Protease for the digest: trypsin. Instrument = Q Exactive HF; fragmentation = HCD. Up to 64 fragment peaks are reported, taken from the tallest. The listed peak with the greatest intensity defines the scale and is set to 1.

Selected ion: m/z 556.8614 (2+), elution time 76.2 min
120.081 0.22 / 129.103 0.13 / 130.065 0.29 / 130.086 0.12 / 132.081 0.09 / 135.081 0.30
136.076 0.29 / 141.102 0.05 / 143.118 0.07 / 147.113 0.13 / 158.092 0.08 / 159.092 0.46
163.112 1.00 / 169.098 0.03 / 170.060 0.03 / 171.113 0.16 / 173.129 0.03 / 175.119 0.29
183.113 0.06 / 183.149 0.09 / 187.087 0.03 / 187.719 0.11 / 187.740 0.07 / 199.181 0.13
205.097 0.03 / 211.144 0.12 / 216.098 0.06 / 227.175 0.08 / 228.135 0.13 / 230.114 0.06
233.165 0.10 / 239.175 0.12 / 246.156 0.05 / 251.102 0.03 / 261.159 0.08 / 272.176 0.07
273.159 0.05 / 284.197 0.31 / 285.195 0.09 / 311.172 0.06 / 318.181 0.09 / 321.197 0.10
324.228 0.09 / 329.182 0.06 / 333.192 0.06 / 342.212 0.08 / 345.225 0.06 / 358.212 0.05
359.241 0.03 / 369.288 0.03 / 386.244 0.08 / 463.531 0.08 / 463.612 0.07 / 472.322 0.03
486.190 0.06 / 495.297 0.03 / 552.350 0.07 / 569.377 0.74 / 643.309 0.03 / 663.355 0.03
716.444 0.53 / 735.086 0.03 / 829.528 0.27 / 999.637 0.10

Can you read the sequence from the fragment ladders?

Precursor m/z 556.8614, charge 2+, neutral mass 1111.708 Da.

y ladder (C-terminus first), start = water + proton (19.018):
y1 175.119: +156.101 = R
y2 246.156: +71.037 = A
y3 359.241: +113.085 = L/I
y4 472.322: +113.081 = L/I
y5 569.377: +97.055 = P
y6 716.444: +147.067 = F
y7 829.528: +113.084 = L/I
y9 999.637: +170.109 = maybe A + V, or G + L/I; order not shown
Interval from the last y ion to the full peptide (MH+): 113.08 = L/I

For the b series, read from the N-terminus and start from a proton (1.007):
b2 171.113: +170.106 = maybe A + V, or G + L/I; order not shown
b3 284.197: +113.084 = L/I

Given the precursor mass, the b ion at 171.113 and the y ion at 999.637 break bonds that are 57.03 apart: G

LGLLFPLLAR, calculated mass 1111.712 Da, is the peptide that was matched. The steps do not tell L from I, so the letters chosen there are not shown by the ladders.

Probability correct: 90%
Peak identities: 120.081 (Imm-F), 143.118 (a2), 158.092 (y1-NH3), 171.113 (b2), 175.119 (y1), 246.156 (y2), 284.197 (b3), 285.195 (y5²⁺), 324.228 (PLL internal), 342.212 (y3-NH3), 358.212 (LFP internal), 359.241 (y3), 472.322 (y4), 552.350 (y5-NH3), 569.377 (y5), 716.444 (y6), 829.528 (y7), 999.637 (y9)